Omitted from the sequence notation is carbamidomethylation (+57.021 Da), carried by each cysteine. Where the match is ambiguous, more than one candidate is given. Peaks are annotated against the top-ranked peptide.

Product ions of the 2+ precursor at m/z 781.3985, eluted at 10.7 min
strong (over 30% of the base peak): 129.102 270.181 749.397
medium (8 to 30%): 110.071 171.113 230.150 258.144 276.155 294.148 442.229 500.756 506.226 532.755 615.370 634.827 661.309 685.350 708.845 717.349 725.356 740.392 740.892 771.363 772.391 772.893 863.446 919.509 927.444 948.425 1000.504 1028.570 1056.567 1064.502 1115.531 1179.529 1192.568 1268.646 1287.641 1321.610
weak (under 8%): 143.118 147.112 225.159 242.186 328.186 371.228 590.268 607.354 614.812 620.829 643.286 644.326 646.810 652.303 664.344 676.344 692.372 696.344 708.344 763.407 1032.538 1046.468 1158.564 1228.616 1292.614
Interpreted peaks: 147.112 -> y(1) +K; 294.148 -> y(2) +M[+15.9949]; 506.226 -> y(4) +PD; 643.286 -> y(5) +H; 927.444 -> y(8) +GAR; 1064.502 -> y(9) +H; 532.755 -> y(9) 2+; 1179.529 -> y(10) +D; 590.268 -> y(10) 2+; 1292.614 -> y(11) +L; 646.810 -> y(11) 2+; 696.344 -> y(12) 2+ +V; 171.113 -> b(2) +GL; 270.181 -> b(3) +V; 692.372 -> b(7); 763.407 -> b(8) +A; 919.509 -> b(9) +R; 1056.567 -> b(10) +H; 1268.646 -> b(12) +PD; 634.827 -> b(12) 2+; 708.344 -> b(13) 2+ +M[+15.9949]; 129.102 -> y(1)-H2O; 230.150 -> y(2)-CH4SO; 442.229 -> y(4)-CH4SO; 863.446 -> y(8)-CH4SO; 1000.504 -> y(9)-CH4SO; 500.756 -> y(9)-CH4SO 2+; 1115.531 -> y(10)-CH4SO; 1228.616 -> y(11)-CH4SO; 614.812 -> y(11)-CH4SO 2+; 664.344 -> y(12)-CH4SO 2+; 143.118 -> a(2); 242.186 -> a(3); 1028.570 -> a(10); 749.397 -> parent-CH4SO 2+; 772.391 -> parent-H2O 2+; 328.186 -> internal-VLD; 110.071 -> immonium H; 708.845 -> b(13) 2+ iso1; 772.893 -> parent-H2O 2+ iso1
Possible identities:
1) GLVLDHGARHPDM[+15.9949]K (0.99)
Chemical formula: C66H108N22O20S | Monoisotopic mass: 1560.7831 Da | Mass error: -0.4 ppm | Explained intensity: 74% | Bond coverage: 11 of 13 | Neutral mass: 1560.782 Da

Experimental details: The analysed material came from Homo sapiens. Conditions of this sample: material: right atrium biopsy; clinical group: mitral valve regurgitation; fraction: 9. For digestion, trypsin was used. Acquisition: HCD on Q Exactive.